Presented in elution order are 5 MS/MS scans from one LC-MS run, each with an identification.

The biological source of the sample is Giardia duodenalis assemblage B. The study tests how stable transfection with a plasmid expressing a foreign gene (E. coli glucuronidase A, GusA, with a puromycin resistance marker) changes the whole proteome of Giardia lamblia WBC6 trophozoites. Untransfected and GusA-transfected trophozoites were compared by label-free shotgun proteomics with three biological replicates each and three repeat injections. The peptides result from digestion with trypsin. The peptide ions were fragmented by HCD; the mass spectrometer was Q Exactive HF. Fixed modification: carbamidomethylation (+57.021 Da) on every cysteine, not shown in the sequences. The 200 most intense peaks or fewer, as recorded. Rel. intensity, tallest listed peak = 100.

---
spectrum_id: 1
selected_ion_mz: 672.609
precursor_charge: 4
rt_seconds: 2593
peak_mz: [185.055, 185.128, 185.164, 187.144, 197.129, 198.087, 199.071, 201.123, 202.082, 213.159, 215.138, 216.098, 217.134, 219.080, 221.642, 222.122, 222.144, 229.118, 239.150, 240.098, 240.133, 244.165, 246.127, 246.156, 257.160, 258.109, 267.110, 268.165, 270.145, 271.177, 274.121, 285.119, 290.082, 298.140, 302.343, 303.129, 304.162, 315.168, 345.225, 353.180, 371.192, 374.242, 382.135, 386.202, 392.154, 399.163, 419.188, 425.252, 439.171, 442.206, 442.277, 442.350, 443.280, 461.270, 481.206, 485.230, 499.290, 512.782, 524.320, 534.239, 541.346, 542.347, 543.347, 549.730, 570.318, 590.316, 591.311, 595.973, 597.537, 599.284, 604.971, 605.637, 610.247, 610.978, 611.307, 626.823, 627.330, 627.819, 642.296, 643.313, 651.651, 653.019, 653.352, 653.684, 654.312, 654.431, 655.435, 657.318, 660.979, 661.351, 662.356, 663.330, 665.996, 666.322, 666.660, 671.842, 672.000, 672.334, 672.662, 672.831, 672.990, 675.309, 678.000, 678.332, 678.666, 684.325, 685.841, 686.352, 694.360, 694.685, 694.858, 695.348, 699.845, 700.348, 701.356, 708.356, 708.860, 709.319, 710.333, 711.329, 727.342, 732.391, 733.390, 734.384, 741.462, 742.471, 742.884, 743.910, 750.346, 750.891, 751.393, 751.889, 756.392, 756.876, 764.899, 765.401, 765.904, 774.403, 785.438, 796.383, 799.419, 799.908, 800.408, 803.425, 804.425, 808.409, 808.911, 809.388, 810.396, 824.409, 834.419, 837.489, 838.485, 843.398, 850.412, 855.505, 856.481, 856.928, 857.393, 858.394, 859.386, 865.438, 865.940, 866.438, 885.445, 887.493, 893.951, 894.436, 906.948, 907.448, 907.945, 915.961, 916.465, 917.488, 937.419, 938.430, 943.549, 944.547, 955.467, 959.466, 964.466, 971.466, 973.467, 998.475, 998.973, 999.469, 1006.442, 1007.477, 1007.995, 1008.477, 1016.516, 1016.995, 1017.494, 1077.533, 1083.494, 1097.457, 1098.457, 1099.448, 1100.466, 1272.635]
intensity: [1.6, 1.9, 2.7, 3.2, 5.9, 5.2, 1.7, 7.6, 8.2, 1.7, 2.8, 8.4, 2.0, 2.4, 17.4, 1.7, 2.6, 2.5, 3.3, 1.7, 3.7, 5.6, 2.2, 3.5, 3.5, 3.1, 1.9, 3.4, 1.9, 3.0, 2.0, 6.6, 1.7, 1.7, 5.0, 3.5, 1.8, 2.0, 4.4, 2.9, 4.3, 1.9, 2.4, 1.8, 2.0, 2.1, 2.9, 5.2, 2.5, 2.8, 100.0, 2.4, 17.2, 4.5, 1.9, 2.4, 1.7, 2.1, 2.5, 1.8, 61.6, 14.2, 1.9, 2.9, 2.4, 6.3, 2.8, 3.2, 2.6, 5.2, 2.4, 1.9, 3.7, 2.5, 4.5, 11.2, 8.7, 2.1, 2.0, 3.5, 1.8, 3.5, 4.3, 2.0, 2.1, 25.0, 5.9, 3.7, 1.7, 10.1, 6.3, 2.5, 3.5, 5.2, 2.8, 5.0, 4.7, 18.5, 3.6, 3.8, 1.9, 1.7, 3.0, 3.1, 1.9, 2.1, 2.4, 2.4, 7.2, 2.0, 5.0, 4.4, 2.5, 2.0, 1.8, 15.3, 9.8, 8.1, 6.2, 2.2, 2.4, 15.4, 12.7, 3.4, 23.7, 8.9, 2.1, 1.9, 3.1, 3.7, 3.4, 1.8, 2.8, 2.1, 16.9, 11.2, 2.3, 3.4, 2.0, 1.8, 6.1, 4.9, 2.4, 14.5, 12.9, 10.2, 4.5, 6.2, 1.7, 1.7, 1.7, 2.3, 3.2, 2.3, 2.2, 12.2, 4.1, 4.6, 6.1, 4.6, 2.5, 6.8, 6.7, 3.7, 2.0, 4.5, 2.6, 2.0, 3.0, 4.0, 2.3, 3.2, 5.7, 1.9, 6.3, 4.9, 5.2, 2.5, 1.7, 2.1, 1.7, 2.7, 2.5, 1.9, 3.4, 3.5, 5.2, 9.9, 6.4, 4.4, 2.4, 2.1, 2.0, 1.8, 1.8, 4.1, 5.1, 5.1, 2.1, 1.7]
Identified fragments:
y2: 246.16
y3: 345.23
y4: 442.28
y4^2+: 221.64
y5: 541.35
y5^2+: 271.18
y6: 654.43
y7: 741.46
y8: 855.51
b2: 257.16
b3: 386.20
b4: 499.29
b8: 887.49
b9^2+: 512.78
b11^2+: 626.82
b12^2+: 708.36
b13^2+: 764.90
b14^2+: 808.41
b15^2+: 865.44
b16^2+: 915.96
b16^3+: 610.98
b18^3+: 678.00
y4-NH3: 425.25
y5-NH3: 524.32
y8-H2O: 837.49
y8-NH3: 838.49
b2-H2O: 239.15
b2-NH3: 240.13
b12-NH3^2+: 699.85
b14-NH3^2+: 799.91
b15-NH3^2+: 856.93
b16-H2O^2+: 906.95
b16-NH3^2+: 907.45
b17-NH3^2+: 964.47
internal-IA: 185.13
internal-IV-CO: 185.16
internal-VP: 197.13
internal-NT-H2O: 198.09
internal-LS: 201.12
internal-SN: 202.08
internal-IV: 213.16
internal-NT: 216.10
internal-QE-H2O: 240.10
internal-QE: 258.11
internal-PVA: 268.17
internal-SNT-H2O: 285.12
internal-SNT: 303.13
internal-LSN: 315.17
internal-QEI-H2O: 353.18
internal-QEI: 371.19
internal-NNY: 392.15
y4^2+ isotope: 222.14
y4 isotope: 443.28
y5 isotope: 542.35
y5 2nd isotope: 543.35
b16^3+ isotope: 611.31
b11^2+ isotope: 627.33
y6 isotope: 655.44
b18^3+ isotope: 678.33
b18^3+ 2nd isotope: 678.67
b12-NH3^2+ isotope: 700.35
b12^2+ isotope: 708.86
y7 isotope: 742.47
b13^2+ isotope: 765.40
b13^2+ 2nd isotope: 765.90
b14-NH3^2+ isotope: 800.41
b14^2+ isotope: 808.91
b15^2+ isotope: 865.94
b15^2+ 2nd isotope: 866.44
b16-NH3^2+ isotope: 907.95
b16^2+ isotope: 916.47
Proposed peptides:
* KQEIAGFLHNNYLSNTNSIVPVAR with an M+2 precursor (0.98)
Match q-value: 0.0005

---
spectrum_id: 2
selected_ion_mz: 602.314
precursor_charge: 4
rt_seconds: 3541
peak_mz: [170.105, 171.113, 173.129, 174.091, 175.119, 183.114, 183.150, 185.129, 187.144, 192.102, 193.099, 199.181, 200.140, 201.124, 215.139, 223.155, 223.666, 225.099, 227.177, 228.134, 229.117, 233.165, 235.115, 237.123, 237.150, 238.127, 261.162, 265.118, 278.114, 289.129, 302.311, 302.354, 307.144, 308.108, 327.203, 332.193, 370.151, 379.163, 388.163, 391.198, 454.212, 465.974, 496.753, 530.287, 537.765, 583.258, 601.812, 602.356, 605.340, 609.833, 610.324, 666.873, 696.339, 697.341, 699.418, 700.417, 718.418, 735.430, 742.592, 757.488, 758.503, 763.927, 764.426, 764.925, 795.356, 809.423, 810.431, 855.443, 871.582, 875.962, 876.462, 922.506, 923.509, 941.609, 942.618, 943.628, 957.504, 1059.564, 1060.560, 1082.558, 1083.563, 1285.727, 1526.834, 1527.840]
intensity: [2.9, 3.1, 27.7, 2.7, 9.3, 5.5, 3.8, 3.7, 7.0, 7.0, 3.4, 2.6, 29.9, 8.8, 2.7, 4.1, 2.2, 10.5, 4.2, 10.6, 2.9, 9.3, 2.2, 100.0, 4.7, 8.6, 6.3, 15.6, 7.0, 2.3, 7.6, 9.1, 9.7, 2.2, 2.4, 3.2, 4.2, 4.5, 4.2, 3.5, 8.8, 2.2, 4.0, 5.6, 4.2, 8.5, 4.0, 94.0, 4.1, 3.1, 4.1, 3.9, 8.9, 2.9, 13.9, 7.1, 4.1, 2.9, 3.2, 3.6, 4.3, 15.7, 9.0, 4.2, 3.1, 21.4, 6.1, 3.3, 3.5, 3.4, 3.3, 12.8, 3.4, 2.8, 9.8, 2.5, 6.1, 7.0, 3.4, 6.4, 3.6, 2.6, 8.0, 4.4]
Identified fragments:
y2: 307.14
y3: 454.21
y4: 583.26
y5: 696.34
y6: 809.42
y7: 922.51
y8: 1059.56
y8^2+: 530.29
y10: 1285.73
y13: 1526.83
y13^2+: 763.93
y15^2+: 875.96
y16^2+: 957.50
b2: 265.12
b3: 379.16
b15^2+: 855.44
a2: 237.12
internal-SI-CO: 173.13
internal-SI-H2O: 183.11
internal-IL-CO: 199.18
internal-NI-CO: 200.14
internal-SI: 201.12
internal-SH: 225.10
internal-IL: 227.18
internal-NI: 228.13
internal-YN: 278.11
internal-FC: 308.11
internal-YSH-H2O: 370.15
internal-YSH: 388.16
internal-YNI: 391.20
internal-PGSILH: 605.34
a2 isotope: 238.13
y5 isotope: 697.34
y13^2+ isotope: 764.43
y13^2+ 2nd isotope: 764.93
y6 isotope: 810.43
y15^2+ isotope: 876.46
y7 isotope: 923.51
y8 isotope: 1060.56
y13 isotope: 1527.84
Proposed peptides:
* TYNIYSHPGSILHILLEFCK with an M+1 precursor (0.99)
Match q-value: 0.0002

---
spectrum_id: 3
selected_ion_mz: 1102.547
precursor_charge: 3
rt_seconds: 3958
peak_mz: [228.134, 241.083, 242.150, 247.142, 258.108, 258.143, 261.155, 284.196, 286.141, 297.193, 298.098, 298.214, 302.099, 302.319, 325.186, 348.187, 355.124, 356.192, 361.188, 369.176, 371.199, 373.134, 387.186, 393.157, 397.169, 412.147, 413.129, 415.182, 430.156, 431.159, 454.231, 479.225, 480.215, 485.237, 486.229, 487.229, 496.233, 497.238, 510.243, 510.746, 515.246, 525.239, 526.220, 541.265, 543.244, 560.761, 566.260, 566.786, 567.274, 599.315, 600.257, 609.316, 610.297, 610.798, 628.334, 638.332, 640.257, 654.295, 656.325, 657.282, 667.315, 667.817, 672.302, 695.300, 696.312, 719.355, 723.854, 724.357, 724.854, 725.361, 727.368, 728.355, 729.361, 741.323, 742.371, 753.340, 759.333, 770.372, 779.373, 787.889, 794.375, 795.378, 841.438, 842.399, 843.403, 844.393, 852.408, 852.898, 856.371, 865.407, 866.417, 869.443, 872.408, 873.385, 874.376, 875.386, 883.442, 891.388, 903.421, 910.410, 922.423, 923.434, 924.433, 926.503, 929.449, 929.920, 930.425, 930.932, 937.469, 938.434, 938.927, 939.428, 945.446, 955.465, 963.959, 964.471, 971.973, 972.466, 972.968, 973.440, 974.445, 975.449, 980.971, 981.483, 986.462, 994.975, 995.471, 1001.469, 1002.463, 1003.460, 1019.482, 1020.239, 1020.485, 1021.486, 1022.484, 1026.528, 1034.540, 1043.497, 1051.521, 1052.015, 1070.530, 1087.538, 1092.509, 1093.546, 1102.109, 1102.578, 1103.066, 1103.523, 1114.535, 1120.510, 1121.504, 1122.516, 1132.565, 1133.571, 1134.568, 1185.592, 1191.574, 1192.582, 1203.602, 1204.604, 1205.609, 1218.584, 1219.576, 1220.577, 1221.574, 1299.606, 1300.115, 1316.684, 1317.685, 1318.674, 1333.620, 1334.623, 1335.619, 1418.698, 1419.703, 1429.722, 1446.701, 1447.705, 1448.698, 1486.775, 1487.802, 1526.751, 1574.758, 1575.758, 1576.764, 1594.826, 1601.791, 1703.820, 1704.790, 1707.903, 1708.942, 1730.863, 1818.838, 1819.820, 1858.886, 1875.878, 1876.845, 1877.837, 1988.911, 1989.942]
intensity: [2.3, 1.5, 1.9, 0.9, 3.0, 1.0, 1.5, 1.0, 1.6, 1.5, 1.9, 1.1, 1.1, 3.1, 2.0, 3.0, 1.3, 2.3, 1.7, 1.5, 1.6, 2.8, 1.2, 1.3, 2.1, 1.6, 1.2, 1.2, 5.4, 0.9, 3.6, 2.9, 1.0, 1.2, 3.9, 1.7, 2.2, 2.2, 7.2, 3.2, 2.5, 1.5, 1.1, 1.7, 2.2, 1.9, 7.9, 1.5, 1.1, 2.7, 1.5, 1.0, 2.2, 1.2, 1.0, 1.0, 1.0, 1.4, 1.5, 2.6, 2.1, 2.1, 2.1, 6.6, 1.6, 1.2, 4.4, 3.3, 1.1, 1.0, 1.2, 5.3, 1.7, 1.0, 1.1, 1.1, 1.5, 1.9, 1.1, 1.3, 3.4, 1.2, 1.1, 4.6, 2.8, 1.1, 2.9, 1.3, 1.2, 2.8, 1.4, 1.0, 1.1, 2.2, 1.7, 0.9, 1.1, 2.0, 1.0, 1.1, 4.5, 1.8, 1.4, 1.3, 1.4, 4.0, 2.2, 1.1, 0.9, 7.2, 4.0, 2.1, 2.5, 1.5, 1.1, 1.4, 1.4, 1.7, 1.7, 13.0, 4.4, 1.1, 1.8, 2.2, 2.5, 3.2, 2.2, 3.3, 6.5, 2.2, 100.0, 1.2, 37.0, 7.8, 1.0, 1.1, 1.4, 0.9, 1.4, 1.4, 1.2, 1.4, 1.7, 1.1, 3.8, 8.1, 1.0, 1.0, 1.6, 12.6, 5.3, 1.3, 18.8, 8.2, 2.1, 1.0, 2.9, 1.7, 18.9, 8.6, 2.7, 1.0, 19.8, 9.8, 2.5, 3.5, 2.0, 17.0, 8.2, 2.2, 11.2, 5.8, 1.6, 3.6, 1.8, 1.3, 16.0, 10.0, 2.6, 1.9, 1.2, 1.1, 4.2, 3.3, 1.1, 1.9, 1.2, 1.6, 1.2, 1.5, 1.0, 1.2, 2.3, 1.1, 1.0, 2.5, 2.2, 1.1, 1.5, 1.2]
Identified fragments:
y2: 261.16
y3: 348.19
y4: 479.23
y5: 566.26
y6: 695.30
y7: 794.38
y8: 865.41
y9: 922.42
y10: 1019.48
y10^2+: 510.24
y11: 1132.57
y11^2+: 566.79
y12: 1203.60
y13: 1316.68
y15: 1486.78
y17: 1730.86
b3: 371.20
b4: 486.23
b5: 599.32
b6: 728.36
b7: 842.40
b8: 973.44
b9: 1120.51
b9^2+: 560.76
b10: 1219.58
b10^2+: 610.30
b11: 1333.62
b11^2+: 667.32
b12: 1446.70
b12^2+: 723.85
b13: 1574.76
b13^2+: 787.89
b14: 1703.82
b14^2+: 852.41
b15: 1818.84
b16^2+: 938.43
b17: 1988.91
b17^2+: 994.98
b18^2+: 1051.52
y10-H2O: 1001.47
y10-NH3: 1002.46
y12-H2O: 1185.59
b13-NH3^2+: 779.37
b16-NH3^2+: 929.92
b17-NH3^2+: 986.46
a8: 945.45
a9: 1092.51
a10: 1191.57
internal-NI: 228.13
internal-IQ: 242.15
internal-FV: 247.14
internal-QE: 258.11
internal-GIL: 284.20
internal-DGI: 286.14
internal-ILA: 298.21
internal-EDG: 302.10
internal-PGAV: 325.19
internal-QED-H2O: 355.12
internal-NIQ: 356.19
internal-FVN: 361.19
internal-QED: 373.13
internal-AVES: 387.19
internal-NMF: 393.16
internal-EDGI: 415.18
internal-QEDG: 430.16
internal-PGAVE: 454.23
internal-NIQE: 485.24
internal-PGAVES: 541.27
internal-QEDG isotope: 431.16
b4 isotope: 487.23
y10^2+ isotope: 510.75
b10^2+ isotope: 610.80
b11^2+ isotope: 667.82
b12^2+ isotope: 724.36
b12^2+ 2nd isotope: 724.85
b12^2+ 3rd isotope: 725.36
b6 isotope: 729.36
y7 isotope: 795.38
b7 isotope: 843.40
y8 isotope: 866.42
y9 isotope: 923.43
y9 2nd isotope: 924.43
b16-NH3^2+ isotope: 930.43
b16-NH3^2+ 2nd isotope: 930.93
b8 isotope: 974.45
b8 2nd isotope: 975.45
b17^2+ isotope: 995.47
y10-NH3 isotope: 1003.46
y10 isotope: 1020.49
y10 2nd isotope: 1021.49
y10 3rd isotope: 1022.48
b18^2+ isotope: 1052.02
b9 isotope: 1121.50
b9 2nd isotope: 1122.52
y11 isotope: 1133.57
y11 2nd isotope: 1134.57
a10 isotope: 1192.58
y12 isotope: 1204.60
y12 2nd isotope: 1205.61
b10 isotope: 1220.58
b10 2nd isotope: 1221.57
y13 isotope: 1317.69
b11 isotope: 1334.62
b11 2nd isotope: 1335.62
b12 isotope: 1447.71
b12 2nd isotope: 1448.70
b13 isotope: 1575.76
b13 2nd isotope: 1576.76
Proposed peptides:
* RVDDLENMFVNIQEDGILAIPGAVESMSNK with an M+1 precursor (0.99)
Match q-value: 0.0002

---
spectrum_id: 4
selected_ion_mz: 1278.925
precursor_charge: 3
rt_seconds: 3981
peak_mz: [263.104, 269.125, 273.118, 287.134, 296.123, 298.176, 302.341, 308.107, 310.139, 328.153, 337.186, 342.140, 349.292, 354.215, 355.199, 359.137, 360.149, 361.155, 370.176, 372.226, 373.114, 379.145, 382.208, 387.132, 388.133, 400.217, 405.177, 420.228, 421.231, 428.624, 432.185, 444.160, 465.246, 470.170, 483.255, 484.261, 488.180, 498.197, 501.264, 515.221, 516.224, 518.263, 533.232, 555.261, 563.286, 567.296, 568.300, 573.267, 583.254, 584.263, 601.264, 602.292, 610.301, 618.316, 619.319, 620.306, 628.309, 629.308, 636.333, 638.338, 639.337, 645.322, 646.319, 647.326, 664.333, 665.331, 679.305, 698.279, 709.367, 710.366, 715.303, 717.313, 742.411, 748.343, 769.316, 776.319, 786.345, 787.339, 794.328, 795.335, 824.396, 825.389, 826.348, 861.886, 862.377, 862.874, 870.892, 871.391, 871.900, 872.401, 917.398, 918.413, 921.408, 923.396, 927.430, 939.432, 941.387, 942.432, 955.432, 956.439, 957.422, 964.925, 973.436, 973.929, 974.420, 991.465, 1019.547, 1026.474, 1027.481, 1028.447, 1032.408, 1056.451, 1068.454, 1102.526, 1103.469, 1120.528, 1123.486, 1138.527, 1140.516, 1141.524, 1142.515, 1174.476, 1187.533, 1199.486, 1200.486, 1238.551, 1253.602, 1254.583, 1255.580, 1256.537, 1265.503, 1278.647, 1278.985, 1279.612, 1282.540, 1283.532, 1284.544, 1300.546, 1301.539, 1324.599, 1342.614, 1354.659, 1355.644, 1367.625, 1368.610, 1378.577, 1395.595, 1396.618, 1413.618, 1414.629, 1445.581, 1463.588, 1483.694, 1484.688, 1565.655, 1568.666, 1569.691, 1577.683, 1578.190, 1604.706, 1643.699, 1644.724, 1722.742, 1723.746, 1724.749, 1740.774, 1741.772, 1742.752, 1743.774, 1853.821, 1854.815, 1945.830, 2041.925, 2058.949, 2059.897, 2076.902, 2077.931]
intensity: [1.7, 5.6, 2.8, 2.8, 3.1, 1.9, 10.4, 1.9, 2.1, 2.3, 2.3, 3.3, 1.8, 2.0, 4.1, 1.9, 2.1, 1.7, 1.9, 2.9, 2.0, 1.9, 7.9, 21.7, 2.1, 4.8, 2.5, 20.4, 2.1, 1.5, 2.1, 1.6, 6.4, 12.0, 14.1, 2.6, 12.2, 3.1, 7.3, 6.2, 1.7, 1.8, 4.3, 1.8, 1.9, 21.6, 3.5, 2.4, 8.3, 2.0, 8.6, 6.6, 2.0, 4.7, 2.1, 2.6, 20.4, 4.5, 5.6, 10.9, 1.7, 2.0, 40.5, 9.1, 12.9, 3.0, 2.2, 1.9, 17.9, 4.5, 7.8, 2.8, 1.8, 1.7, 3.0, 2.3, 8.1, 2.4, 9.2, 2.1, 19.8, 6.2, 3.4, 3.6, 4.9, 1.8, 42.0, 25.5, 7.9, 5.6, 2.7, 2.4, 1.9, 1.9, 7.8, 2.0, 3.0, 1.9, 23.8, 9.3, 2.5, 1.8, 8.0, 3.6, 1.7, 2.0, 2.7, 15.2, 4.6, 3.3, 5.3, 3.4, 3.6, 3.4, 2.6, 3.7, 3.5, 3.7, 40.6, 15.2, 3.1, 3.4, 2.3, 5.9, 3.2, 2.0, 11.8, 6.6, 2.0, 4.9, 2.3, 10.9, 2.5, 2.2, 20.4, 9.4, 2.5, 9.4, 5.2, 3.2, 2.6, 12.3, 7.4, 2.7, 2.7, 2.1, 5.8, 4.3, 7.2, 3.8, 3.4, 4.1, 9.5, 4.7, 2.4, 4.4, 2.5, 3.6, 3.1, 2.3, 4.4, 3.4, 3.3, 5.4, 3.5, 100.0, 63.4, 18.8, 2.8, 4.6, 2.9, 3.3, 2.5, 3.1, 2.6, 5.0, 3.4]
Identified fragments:
y3: 420.23
y4: 567.30
y5: 638.34
y6: 709.37
y7: 824.40
y8: 955.43
y9: 1026.47
y10: 1140.52
y11: 1253.60
y12: 1354.66
y13: 1483.69
y14: 1643.70
y15: 1740.77
y15^2+: 870.89
y16^2+: 927.43
y25^2+: 1413.62
b4: 287.13
b5: 400.22
b6: 501.26
b7: 664.33
y10-NH3: 1123.49
y15-H2O: 1722.74
y15-NH3: 1723.75
y15-H2O^2+: 861.89
y15-NH3^2+: 862.38
y16-H2O^2+: 918.41
b4-H2O: 269.13
b5-H2O: 382.21
b6-H2O: 483.26
b7-H2O: 646.32
a5: 372.23
a7: 636.33
internal-FD: 263.10
internal-GNT: 273.12
internal-FC: 308.11
internal-SGNT: 360.15
internal-AFC: 379.15
internal-PCE: 387.13
internal-DAAF: 405.18
internal-PCET: 488.18
internal-PCETI: 601.26
internal-PCETIN: 715.30
internal-PCE isotope: 388.13
y3 isotope: 421.23
b6-H2O isotope: 484.26
y4 isotope: 568.30
y5 isotope: 639.34
b7-H2O isotope: 647.33
b7 isotope: 665.33
y6 isotope: 710.37
y15-NH3^2+ isotope: 862.87
y15^2+ isotope: 871.39
y15^2+ 2nd isotope: 871.90
y15^2+ 3rd isotope: 872.40
y8 isotope: 956.44
y9 isotope: 1027.48
y10 isotope: 1141.52
y13 isotope: 1484.69
y15-NH3 isotope: 1724.75
y15 isotope: 1741.77
Proposed peptides:
* GAGTLTYP[Oxidation]ETFGFDFSGNTLPCETINAMDAAFCIK with an M+2 precursor (0.90)

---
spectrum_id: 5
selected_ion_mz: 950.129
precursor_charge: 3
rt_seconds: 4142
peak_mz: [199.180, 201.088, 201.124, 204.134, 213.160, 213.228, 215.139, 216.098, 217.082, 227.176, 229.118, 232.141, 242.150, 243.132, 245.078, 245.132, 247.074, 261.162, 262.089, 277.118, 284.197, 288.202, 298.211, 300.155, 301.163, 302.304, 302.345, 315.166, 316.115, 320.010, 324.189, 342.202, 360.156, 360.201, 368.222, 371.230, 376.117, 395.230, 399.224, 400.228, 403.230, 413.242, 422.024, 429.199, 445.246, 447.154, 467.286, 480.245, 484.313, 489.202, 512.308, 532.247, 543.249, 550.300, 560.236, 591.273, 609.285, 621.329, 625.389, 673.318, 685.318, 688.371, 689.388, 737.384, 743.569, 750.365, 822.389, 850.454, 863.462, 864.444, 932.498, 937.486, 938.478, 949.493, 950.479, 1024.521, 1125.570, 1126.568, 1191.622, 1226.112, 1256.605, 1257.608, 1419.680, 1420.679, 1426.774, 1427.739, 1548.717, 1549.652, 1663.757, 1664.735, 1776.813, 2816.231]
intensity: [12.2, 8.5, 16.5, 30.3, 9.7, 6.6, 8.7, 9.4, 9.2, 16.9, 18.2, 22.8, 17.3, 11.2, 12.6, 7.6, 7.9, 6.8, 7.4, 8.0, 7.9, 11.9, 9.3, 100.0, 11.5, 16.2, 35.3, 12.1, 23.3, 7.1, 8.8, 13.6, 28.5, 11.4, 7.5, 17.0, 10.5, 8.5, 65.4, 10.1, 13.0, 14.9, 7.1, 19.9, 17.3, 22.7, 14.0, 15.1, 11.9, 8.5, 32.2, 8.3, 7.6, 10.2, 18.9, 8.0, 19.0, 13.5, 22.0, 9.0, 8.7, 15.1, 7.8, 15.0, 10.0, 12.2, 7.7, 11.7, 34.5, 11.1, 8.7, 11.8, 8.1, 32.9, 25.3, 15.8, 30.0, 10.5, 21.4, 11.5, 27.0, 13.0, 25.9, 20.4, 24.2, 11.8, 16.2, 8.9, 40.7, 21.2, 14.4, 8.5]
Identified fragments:
y2: 204.13
y4: 480.25
y5: 609.29
y6: 737.38
y7: 850.45
y8: 937.49
y9: 1024.52
y10: 1125.57
y11: 1256.61
y12: 1419.68
y13: 1548.72
y14: 1663.76
y15: 1776.81
b3: 300.16
b4: 399.22
b5: 512.31
b6: 625.39
y3-H2O: 315.17
y5-H2O: 591.27
a4: 371.23
a5: 484.31
internal-DEA: 316.12
internal-IEV-H2O: 324.19
internal-IEV: 342.20
internal-LMD: 360.16
internal-MDE: 376.12
internal-MDEA: 447.15
internal-LMDE: 489.20
b4 isotope: 400.23
y10 isotope: 1126.57
y11 isotope: 1257.61
y12 isotope: 1420.68
Proposed peptides:
* GIEVLLMDEAIDEYMTSSLKEFEGK with an M+1 precursor (0.99)
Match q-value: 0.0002